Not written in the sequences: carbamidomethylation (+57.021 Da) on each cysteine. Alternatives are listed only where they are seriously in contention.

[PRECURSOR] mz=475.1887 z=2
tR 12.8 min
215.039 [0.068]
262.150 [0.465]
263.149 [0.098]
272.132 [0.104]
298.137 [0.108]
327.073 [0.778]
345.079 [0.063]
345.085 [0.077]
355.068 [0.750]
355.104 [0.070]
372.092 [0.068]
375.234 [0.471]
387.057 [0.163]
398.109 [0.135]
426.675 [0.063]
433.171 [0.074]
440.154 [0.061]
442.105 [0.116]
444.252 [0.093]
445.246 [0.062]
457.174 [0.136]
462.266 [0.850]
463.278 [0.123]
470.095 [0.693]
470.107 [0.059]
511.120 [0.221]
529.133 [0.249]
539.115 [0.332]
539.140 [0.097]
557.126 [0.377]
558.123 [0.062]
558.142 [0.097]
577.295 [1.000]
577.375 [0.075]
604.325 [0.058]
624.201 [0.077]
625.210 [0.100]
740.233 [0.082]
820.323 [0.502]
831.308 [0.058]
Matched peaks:
y5 577.295
y4 462.266
b2-18 355.068
b3-18 470.095
y6 820.323
y3 375.234
y2 262.150
b4-18 557.126
y4-18 444.252
a2 345.085
Putative peptide: EY[Phospho]DSISR (0.99)
Modifications: phosphorylation on Y2
Elemental formula: C36H57N10O18P
Theoretical neutral mass: 948.3590 Da

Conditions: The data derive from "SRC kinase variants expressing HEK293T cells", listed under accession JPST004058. Source species: Homo sapiens. Experimental condition: strain: HEK293T; material: cell lysate; extract: TiO2 phosphopeptide enrichment. The enzyme used for digestion was trypsin.